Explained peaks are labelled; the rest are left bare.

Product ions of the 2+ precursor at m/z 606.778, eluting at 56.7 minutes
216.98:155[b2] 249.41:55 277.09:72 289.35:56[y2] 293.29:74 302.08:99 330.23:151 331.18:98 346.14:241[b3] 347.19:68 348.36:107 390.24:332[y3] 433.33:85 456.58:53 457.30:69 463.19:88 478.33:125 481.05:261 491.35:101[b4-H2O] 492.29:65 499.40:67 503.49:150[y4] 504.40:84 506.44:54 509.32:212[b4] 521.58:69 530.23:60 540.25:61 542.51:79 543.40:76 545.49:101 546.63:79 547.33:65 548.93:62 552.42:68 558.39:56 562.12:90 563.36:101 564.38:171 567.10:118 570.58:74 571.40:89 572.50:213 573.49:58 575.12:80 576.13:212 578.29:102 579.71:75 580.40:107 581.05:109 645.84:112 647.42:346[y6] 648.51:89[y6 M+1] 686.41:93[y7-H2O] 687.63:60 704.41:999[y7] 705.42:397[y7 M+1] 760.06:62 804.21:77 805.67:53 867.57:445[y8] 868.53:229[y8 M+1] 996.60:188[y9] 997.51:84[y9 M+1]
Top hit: TDEYGGSLTNR [99%]
Chemical formula: C49H77N15O21
Backbone bonds with an ion: 7 of 10
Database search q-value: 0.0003

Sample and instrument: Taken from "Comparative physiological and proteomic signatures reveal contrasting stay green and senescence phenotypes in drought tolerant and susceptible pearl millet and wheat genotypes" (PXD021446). Organisms in this study: Triticum aestivum and [Pennisetum] glaucum subsp. monodii. Recorded for this sample: extract: total protein, SDS-PAGE pre-fractionated, in-gel tryptic digest. Digestion was done with trypsin. For these measurements the instrument was LTQ Orbitrap Elite and fragmentation was done by CID. Low-resolution MS/MS; allow 0.5 m/z on fragment masses.